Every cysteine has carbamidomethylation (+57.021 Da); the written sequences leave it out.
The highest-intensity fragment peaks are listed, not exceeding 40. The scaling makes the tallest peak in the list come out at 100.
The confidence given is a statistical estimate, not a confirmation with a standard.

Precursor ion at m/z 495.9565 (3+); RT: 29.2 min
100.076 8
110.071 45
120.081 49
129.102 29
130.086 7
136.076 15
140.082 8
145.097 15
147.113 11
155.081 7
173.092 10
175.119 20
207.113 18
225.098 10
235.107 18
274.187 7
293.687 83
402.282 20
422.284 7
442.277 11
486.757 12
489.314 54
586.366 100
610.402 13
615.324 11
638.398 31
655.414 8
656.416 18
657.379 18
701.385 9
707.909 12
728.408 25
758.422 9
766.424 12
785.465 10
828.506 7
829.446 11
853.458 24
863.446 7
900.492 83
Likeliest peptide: ATIRPVFDPSKVR - 0.99
Formula: C67H112N20O18; Precursor mass error: +0.9 ppm; Cleavages seen: 10 of 12; Measured neutral mass: 1484.848 Da
Identified fragments: y5 at 586.37, y5^2 at 293.69, b8 at 900.49, y4 at 489.31, immonium F at 120.08, b6 at 638.40, y3 at 402.28, y1 at 175.12, a2 at 145.10, a6 at 610.40, y12^2 at 707.91, b4 at 442.28, b2 at 173.09, b7 at 785.47, b2-H2O at 155.08, y2 at 274.19

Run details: The biological source of the sample is Homo sapiens. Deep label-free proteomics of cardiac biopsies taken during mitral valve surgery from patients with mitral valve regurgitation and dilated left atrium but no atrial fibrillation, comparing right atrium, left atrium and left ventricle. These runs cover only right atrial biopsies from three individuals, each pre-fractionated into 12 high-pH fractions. Experimental condition: material: right atrium biopsy; clinical group: mitral valve regurgitation; fraction: 5. Protease for the digest: trypsin. Note that the data were acquired on Q Exactive with HCD fragmentation.